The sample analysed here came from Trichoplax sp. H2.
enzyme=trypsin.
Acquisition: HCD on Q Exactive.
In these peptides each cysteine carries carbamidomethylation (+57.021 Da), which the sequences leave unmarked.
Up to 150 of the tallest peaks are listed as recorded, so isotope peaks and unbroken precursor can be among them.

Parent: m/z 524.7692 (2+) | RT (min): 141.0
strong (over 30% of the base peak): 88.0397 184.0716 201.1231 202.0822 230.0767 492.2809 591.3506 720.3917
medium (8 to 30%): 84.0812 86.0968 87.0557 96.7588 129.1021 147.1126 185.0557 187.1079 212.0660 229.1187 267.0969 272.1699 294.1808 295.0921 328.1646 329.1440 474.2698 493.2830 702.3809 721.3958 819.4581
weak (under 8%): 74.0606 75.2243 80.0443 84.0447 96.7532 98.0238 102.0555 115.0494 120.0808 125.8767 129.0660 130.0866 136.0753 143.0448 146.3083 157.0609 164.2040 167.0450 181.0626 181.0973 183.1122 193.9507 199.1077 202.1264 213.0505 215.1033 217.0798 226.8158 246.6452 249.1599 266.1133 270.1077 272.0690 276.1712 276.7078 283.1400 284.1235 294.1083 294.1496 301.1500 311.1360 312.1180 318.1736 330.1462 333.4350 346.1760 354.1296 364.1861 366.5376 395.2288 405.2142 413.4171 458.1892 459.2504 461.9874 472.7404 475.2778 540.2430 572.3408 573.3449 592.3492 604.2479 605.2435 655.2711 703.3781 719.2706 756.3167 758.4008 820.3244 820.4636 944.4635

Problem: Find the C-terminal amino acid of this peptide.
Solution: K = lysine.

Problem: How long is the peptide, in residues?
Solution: It has 9 residues.

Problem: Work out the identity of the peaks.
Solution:
- 147.1126: y1
- 294.1808: y2
- 395.2288: y3
- 492.2809: y4
- 246.6452: y4^2+
- 591.3506: y5
- 720.3917: y6
- 819.4581: y7
- 230.0767: b2
- 329.1440: b3
- 458.1892: b4
- 129.1021: y1-H2O
- 130.0866: y1-NH3
- 276.1712: y2-H2O
- 474.2698: y4-H2O
- 702.3809: y6-H2O
- 212.0660: b2-H2O
- 213.0505: b2-NH3
- 311.1360: b3-H2O
- 312.1180: b3-NH3
- 87.0557: a1
- 202.0822: a2
- 301.1500: a3
- 181.0973: int PT-H2O
- 187.1079: int DV-CO
- 199.1077: int PT
- 201.1231: int VE-CO
- 215.1033: int DV
- 229.1187: int VE
- 328.1646: int PTF-H2O
- 346.1760: int PTF
- 74.0606: imm T
- 84.0447: imm E-H2O
- 84.0812: imm K-NH3
- 88.0397: imm D
- 102.0555: imm E
- 120.0808: imm F
- 202.1264: int VE-CO 13C
- 330.1462: b3 13C
- 475.2778: y4-H2O 13C
- 493.2830: y4 13C
- 592.3492: y5 13C
- 703.3781: y6-H2O 13C
- 721.3958: y6 13C
- 820.4636: y7 13C

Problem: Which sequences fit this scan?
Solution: NDVEVPTFK
Conf.: 0.99
Could also be: none found

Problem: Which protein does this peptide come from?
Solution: SCP2 domain-containing protein (TRIADDRAFT_59382, B3S4X5, Trichoplax adhaerens), residues 6 to 14.

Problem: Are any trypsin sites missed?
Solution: No, none.